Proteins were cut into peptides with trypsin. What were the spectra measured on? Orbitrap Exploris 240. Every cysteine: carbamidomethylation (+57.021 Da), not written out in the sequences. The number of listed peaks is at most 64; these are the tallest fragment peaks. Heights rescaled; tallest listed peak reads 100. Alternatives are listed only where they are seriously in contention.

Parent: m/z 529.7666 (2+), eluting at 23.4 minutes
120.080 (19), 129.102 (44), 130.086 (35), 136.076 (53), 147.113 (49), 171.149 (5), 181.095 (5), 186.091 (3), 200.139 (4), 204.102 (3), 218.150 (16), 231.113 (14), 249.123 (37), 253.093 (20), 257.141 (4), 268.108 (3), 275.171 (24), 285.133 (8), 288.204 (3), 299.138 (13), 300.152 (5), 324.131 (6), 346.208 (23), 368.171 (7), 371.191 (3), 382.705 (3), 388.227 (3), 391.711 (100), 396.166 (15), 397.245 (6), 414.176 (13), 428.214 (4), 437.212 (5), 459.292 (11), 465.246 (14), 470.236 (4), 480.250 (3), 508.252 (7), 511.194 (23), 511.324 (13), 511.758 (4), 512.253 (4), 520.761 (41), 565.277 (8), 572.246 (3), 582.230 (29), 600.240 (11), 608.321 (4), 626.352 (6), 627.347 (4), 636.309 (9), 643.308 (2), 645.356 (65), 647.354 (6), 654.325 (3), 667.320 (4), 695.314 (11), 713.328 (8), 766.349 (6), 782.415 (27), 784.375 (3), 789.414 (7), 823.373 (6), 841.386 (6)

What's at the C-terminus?
Residue: lysine (K).

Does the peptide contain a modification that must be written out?
Nope.

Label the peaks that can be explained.
147.113,y1
218.150,y2
275.171,y3
346.208,y4
459.292,y5
645.356,y7
782.415,y8
391.711,y8++
465.246,y9++
414.176,b3
600.240,b5
713.328,b6
841.386,b8
129.102,y1-H2O
130.086,y1-NH3
200.139,y2-H2O
627.347,y7-H2O
382.705,y8-H2O++
396.166,b3-H2O
511.194,b4-H2O
582.230,b5-H2O
695.314,b6-H2O
766.349,b7-H2O
823.373,b8-H2O
249.123,a2
572.246,a5
520.761,precursor-H2O++
253.093,internal HD
257.141,internal FH-CO
285.133,internal FH
324.131,internal HDA
371.191,internal DALA
437.212,internal HDAL
120.080,immonium F

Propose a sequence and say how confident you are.
EFHDALAGAK (near certain)

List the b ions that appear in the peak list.
b3, b5, b6 and b8.

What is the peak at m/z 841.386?
The ion b8 gives the peak at m/z 841.386; it corresponds to the first 8 residues (EFHDALAG), charge 1+.

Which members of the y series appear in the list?
y1, y2, y3, y4, y5, y7, y8 and y9.